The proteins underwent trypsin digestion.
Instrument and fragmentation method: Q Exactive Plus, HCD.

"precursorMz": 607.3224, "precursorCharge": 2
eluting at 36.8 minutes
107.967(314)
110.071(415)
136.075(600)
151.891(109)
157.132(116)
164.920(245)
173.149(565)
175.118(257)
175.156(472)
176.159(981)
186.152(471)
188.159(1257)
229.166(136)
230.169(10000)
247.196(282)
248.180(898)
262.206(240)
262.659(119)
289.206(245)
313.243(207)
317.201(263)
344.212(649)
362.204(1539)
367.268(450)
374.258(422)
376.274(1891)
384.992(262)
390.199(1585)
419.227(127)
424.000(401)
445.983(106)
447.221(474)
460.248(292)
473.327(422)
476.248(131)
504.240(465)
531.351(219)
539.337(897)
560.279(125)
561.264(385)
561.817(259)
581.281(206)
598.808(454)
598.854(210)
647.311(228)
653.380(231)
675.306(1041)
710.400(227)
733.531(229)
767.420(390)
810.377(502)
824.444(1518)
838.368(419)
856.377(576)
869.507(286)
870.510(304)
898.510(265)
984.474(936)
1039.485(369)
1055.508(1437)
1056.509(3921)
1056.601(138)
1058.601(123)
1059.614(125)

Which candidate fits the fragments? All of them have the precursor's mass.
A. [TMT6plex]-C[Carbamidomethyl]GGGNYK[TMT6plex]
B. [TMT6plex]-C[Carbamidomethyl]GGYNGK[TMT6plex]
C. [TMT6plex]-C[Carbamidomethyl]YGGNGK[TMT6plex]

[TMT6plex]-C[Carbamidomethyl]GGGNYK[TMT6plex], choice A.

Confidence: 99%
Marked peaks: 230.17 is intact tag, 376.27 is y1, 390.20 is b1, 362.20 is a1, 824.44 is y6, 675.31 is b5, 539.34 is y2, 136.08 is imm Y, 810.38 is a6, 447.22 is b2, 504.24 is b3, 598.81 is precursor-NH3++, 838.37 is b6, 767.42 is y5, 561.26 is b4, 653.38 is y3, 647.31 is a5, 710.40 is y4, 476.25 is a3, 419.23 is a2